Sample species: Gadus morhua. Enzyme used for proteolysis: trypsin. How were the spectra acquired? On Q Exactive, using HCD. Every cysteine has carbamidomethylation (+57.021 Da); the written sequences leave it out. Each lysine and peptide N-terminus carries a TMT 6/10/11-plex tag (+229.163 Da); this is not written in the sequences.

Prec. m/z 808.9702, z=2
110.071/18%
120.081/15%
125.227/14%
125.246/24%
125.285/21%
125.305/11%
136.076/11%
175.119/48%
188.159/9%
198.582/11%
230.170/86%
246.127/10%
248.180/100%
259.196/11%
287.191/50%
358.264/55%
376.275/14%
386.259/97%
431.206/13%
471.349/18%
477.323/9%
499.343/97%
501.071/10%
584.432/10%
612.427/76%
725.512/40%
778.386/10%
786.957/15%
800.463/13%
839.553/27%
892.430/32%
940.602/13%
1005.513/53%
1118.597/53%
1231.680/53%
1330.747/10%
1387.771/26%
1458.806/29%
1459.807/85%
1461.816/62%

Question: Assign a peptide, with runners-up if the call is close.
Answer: GVIIINTTQCLR 0.99

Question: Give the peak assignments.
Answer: 386.26 b2; 499.34 b3; 230.17 intact tag; 612.43 b4; 358.26 a2; 1005.51 y8; 1231.68 y10; 1118.60 y9; 287.19 b1; 175.12 y1; 725.51 b5; 892.43 y7; 839.55 b6; 471.35 a3; 431.21 y3-NH3; 940.60 b7; 800.46 parent-NH3^2; 259.20 a1; 778.39 y6; 584.43 a4; 1330.75 y11

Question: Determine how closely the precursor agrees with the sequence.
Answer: With a calculated m/z of 808.9714, the error comes to -1.5 ppm.

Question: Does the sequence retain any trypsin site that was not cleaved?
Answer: Missed sites: 0.

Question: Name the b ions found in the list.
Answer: b1, b2, b3, b4, b5, b6 and b7.

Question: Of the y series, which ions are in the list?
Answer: y1, y6, y7, y8, y9, y10 and y11.